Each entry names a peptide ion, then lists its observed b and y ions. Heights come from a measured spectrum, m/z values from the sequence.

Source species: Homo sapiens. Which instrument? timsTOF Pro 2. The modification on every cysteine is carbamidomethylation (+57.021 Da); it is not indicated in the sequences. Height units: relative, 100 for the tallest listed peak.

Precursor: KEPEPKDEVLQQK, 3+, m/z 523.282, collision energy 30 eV
1084.600|72 y(9)
859.452|100 y(7)
720.372|74 y(12)++
711.367|75 b(12)++
655.851|96 y(11)++
615.382|44 y(5)
607.325|72 y(10)++
542.803|56 y(9)++
516.314|54 y(4)
403.230|90 y(3)

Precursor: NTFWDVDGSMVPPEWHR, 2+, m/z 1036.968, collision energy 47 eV
1409.663|62 y(12)
1252.530|38 b(11)
1195.568|100 y(10)
1153.462|68 b(10)
935.389|79 b(8)
821.405|86 y(6)
763.341|62 b(6)
724.353|78 y(5)
664.273|57 b(5)

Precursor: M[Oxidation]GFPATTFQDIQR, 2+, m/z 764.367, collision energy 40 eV
1323.669|57 y(11)
1176.601|91 y(10)
1079.548|33 y(9)
1008.511|54 y(8)
907.463|54 y(7)
806.416|65 y(6)
659.347|85 y(5)
416.262|58 y(3)
352.133|79 b(3)
303.178|100 y(2)